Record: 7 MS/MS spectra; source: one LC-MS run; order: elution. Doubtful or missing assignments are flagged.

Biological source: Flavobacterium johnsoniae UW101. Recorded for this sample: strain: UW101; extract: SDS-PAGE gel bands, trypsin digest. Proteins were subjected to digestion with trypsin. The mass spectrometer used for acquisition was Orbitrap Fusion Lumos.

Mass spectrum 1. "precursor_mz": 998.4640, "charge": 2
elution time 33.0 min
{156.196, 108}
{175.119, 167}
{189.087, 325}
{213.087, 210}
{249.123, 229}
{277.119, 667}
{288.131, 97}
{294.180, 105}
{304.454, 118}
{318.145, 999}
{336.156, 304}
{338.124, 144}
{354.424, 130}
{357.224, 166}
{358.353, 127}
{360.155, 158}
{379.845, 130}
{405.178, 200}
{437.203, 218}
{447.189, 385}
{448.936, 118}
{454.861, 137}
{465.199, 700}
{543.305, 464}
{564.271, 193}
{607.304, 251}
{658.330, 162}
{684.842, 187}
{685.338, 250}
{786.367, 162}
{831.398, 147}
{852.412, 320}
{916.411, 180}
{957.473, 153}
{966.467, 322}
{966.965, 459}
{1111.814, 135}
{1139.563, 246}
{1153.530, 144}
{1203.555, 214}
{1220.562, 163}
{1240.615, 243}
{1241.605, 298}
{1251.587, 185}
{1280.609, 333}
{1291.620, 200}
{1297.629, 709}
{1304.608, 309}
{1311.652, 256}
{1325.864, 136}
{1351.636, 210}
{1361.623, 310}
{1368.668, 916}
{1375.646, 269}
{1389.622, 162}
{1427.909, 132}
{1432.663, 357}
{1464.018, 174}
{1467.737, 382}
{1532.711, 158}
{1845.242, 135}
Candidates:
1. STFEVAGTSTVH[+57.0215]DWVM[+15.9949]R (confidence 50%)
2. STFEVAGTSTVH[+57.0215]DW[+15.9949]VMR (confidence 20%)
3. none of these (confidence 30%)
The site of the modification is ambiguous.
Observed mass: 1994.913 Da
Assigned peaks under the best match:
175.119	y1
189.087	b2
318.145	b3-H2O
336.156	b3
357.224	y3-CH4SO
437.203	a4
447.189	b4-H2O
465.199	b4
543.305	y4-CH4SO
564.271	b5
607.304	y4
658.330	y5-CH4SO
852.412	y6-CH4SO
916.411	y6
966.467	p-CH4SO^2
966.965	p-CH4SO^2+i
1139.563	y9-CH4SO
1203.555	y9
1240.615	y10-CH4SO
1297.629	y11-CH4SO
1304.608	y10
1361.623	y11
1368.668	y12-CH4SO
1389.622	b13
1432.663	y12
1467.737	y13-CH4SO

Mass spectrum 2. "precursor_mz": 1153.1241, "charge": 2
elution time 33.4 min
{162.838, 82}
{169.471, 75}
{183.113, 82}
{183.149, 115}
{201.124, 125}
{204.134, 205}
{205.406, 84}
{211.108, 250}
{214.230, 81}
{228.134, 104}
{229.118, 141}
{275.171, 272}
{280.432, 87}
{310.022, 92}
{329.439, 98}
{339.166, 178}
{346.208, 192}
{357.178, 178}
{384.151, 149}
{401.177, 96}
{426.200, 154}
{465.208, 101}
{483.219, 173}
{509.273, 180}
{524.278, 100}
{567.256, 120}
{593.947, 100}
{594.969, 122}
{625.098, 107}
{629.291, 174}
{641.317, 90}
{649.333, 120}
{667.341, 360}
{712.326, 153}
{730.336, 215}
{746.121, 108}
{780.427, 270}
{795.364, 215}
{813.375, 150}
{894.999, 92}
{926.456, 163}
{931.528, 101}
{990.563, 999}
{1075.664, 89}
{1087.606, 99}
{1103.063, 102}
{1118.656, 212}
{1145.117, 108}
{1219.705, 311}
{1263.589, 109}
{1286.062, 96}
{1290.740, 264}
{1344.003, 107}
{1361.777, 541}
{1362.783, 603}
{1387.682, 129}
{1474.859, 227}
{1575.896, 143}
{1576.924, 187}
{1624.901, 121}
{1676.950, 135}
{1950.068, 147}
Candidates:
1. [+42.0106]-SVQSGQTTIAATKPIIGTYAAGK (confidence 85%)
2. none of these (confidence 15%)
Theoretical neutral mass: 2304.2325 Da; Observed mass: 2304.234 Da
Assigned peaks:
201.124	a2
204.134	y2
211.108	b2-H2O
228.134	int. VQ
229.118	b2
275.171	y3
339.166	b3-H2O
346.208	y4
357.178	b3
401.177	int. QSGQ
426.200	b4-H2O
483.219	b5-H2O
509.273	y5
629.291	b6
649.333	y7-H2O
667.341	y7
712.326	b7-H2O
730.336	b7
780.427	y8
813.375	b8-H2O
926.456	b9-H2O
931.528	y19^2
990.563	y10
1118.656	y11
1219.705	y12
1290.740	y13
1361.777	y14
1362.783	y14+i
1474.859	y15
1676.950	y17

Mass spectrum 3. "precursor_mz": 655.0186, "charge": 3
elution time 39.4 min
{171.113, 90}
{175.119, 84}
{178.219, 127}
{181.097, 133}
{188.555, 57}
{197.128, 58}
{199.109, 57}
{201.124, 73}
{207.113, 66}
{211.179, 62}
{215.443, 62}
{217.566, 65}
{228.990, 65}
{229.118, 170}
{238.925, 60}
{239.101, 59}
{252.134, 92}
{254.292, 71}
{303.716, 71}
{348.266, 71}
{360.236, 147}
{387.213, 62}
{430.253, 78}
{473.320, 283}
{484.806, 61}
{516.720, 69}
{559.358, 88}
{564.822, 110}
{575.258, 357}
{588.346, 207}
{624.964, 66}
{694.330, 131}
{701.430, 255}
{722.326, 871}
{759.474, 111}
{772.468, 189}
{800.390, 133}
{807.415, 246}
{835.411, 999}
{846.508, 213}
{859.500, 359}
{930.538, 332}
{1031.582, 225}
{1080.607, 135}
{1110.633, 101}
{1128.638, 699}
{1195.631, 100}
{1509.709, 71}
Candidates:
1. [+42.0106]-DRFNFIPTASALDIGKR (confidence 85%)
2. none of these (confidence 15%)
Theoretical neutral mass: 1962.0323 Da; Observed mass: 1962.034 Da
Assigned peaks:
171.113	int. IG
175.119	y1
181.097	int. PT-H2O
199.109	int. PT
201.124	int. LD-CO
229.118	int. LD
360.236	y3
430.253	y8^2
473.320	y4
564.822	y11^2
575.258	b4
588.346	y5
694.330	a5
701.430	y6
722.326	b5
772.468	y7
807.415	a6
835.411	b6
859.500	y8
930.538	y9
1031.582	y10
1110.633	y11-H2O
1128.638	y11

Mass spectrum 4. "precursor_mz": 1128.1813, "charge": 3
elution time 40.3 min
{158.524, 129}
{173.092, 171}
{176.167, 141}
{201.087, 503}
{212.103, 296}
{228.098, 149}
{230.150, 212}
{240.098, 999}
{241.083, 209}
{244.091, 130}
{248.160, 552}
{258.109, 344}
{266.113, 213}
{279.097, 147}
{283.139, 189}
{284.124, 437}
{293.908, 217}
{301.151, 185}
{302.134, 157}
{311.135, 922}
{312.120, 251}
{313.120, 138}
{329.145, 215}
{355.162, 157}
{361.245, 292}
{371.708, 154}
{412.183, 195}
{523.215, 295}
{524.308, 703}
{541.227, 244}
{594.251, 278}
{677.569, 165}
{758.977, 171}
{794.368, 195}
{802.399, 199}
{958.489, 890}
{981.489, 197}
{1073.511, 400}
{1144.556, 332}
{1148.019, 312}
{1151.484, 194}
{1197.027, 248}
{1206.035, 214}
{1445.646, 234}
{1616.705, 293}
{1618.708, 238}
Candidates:
1. EQAETAGTAINGALNWHGNADDADGVYDYLTK isolated at M+2 (confidence 45%)
2. EQAETAGTAIN[+0.9840]GALNWHGNADDADGVYDYLTK isolated at M+1 (confidence 40%)
A deamidated peptide is hard to tell from a heavier isotope of the unmodified one.
Observed mass: 3381.522 Da (M+2 peak)
Assigned peaks under the best match:
173.092	int. TA
201.087	int. AE
230.150	y2-H2O
240.098	b2-H2O
241.083	b2-NH3
244.091	int. ADG
248.160	y2
258.109	b2
279.097	int. YD
284.124	int. AET-H2O
301.151	a3
302.134	int. AET
311.135	b3-H2O
312.120	b3-NH3
329.145	b3
361.245	y3
524.308	y4
541.227	b5-H2O
802.399	y6
958.489	y8
1073.511	y9
1144.556	y10
1148.019	y21^2
1445.646	y13
1616.705	y15

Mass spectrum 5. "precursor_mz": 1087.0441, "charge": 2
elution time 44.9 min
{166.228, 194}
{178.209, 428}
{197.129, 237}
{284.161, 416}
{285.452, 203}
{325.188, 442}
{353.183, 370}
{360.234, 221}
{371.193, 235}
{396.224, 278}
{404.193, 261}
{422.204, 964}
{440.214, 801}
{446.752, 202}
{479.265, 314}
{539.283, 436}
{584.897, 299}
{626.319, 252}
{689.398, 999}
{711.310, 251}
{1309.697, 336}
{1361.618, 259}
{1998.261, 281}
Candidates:
1. [+26.0157]-LGSSSVSGYSGTVFEPINAFK (confidence 40%)
2. none of these (confidence 60%)
Observed mass: 2172.074 Da
Assigned peaks:
197.129	b2
284.161	b3
325.188	int. PIN
353.183	b4-H2O
371.193	b4
396.224	int. PINA
440.214	b5-H2O
479.265	y4
539.283	b6-H2O
626.319	b7-H2O
689.398	y6

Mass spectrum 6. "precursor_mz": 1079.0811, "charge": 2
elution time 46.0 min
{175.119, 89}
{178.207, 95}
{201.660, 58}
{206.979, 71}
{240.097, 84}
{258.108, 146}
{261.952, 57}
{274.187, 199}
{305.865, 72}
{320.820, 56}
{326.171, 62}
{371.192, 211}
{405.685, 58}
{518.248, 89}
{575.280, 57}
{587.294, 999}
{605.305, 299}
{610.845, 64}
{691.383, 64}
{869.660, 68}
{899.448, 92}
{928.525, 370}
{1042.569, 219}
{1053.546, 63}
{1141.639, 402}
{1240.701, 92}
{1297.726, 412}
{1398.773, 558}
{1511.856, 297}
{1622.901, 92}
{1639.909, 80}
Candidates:
1. TSSLEQLTGVVNPLIW[+15.9949]EVR (confidence 75%)
2. none of these (confidence 25%)
Observed mass: 2156.148 Da
Assigned peaks:
175.119	y1
258.108	b3-H2O
274.187	y2
371.192	b4-H2O
518.248	b5
587.294	y4-H2O
605.305	y4
691.383	y12-NH3^2
899.448	b9-H2O
928.525	y7
1042.569	y8
1141.639	y9
1240.701	y10
1297.726	y11
1398.773	y12
1511.856	y13
1622.901	y14-NH3
1639.909	y14

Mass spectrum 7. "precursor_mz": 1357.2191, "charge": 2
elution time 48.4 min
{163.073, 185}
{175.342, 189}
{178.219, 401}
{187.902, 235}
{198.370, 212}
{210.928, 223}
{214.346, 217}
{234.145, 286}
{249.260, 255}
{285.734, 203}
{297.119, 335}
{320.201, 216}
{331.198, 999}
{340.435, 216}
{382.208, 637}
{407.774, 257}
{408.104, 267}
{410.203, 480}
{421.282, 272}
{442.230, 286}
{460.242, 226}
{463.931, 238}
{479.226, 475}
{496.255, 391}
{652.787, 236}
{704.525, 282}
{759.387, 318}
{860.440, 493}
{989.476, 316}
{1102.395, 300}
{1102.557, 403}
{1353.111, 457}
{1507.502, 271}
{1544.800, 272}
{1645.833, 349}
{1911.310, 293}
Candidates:
1. QQGISIVQTLTVNDIIETGIEEPSK isolated at M+1 (confidence 80%)
2. QQGISIVQTLTVN[+0.9840]DIIETGIEEPSK (confidence 10%)
A deamidated peptide is hard to tell from a heavier isotope of the unmodified one.
Observed mass: 2712.424 Da (M+1 peak)
Assigned peaks under the best match:
234.145	y2
297.119	b3-NH3
331.198	y3
410.203	b4-NH3
442.230	y4-H2O
460.242	y4
496.255	b5-H2O
759.387	y7
860.440	y8
989.476	y9
1102.557	y10